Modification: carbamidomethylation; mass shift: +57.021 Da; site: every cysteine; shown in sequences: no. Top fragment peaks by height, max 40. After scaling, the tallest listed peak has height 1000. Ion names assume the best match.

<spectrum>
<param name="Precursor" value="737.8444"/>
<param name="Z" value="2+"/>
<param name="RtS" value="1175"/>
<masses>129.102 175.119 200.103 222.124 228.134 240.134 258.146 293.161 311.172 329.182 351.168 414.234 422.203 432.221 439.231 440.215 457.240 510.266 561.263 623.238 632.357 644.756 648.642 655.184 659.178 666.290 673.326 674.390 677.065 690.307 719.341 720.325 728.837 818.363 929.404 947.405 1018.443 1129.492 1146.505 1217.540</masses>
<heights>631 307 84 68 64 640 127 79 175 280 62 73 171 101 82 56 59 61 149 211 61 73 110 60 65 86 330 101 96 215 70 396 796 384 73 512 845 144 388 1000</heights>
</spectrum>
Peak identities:
175.119 → y_1
432.221 → y_3
561.263 → y_4
690.307 → y_5
818.363 → y_6
947.405 → y_7
1018.443 → y_8
1146.505 → y_9
1217.540 → y_10
673.326 → y_11 2+
258.146 → b_2
329.182 → b_3
457.240 → b_4
929.404 → y_7-H2O
240.134 → b_2-H2O
311.172 → b_3-H2O
439.231 → b_4-H2O
440.215 → b_4-NH3
510.266 → b_5-H2O
728.837 → p-H2O 2+
200.103 → internal AQ
Ranking:
1. EKAQAEQEEQER: 99%
Molecular formula: C58H95N19O26
Calculated mass: 1473.6696 Da
Precursor error: +3.2 ppm
Intensity explained: 72%
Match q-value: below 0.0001
Taxon: Homo sapiens

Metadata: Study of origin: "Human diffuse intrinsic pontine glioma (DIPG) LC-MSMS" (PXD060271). The sample analysed here came from Homo sapiens. The protein sample was treated with trypsin for digestion. Fragment spectra were generated by HCD and measured on Q Exactive HF.